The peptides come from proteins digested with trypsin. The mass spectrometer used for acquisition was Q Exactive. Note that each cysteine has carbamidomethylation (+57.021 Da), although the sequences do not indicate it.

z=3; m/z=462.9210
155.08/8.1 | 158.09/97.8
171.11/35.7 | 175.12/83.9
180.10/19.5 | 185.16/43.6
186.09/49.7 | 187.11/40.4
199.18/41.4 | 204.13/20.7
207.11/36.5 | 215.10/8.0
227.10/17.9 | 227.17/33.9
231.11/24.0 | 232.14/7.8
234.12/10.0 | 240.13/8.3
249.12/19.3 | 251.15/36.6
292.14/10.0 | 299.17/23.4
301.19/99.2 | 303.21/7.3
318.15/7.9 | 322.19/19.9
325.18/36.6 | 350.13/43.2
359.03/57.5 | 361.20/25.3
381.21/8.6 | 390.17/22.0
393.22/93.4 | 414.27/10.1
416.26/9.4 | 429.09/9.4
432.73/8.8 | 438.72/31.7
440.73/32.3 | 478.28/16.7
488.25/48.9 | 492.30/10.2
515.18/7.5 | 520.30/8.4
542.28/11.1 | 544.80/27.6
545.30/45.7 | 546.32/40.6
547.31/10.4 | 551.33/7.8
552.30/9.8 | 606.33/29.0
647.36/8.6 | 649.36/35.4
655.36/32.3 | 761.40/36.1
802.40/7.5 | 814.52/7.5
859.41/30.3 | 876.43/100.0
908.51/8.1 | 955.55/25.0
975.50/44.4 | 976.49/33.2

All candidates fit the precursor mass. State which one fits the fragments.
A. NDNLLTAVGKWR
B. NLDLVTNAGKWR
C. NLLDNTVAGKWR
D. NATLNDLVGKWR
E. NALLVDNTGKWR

Answer E: NALLVDNTGKWR. Match counts for b and y ions: 3 for A, 3 for B, 3 for C, 4 for D and 13 for E.

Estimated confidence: 99%
Fragment assignments: y1 175.12; y2 361.20; y4 546.32; y5 647.36; y6 761.40; y6++ 381.21; y7 876.43; y7++ 438.72; y8 975.50; y8++ 488.25; y9++ 544.80; b2 186.09; b3 299.17; y7-NH3 859.41; a2 158.09
Likely co-fragmented peptide: IGIM[+15.9949]PGHIHLPGK (3+, m/z 462.60): b2 171.11; y2 204.13; y3 301.19; y4 414.27; y5 551.33; y9 955.55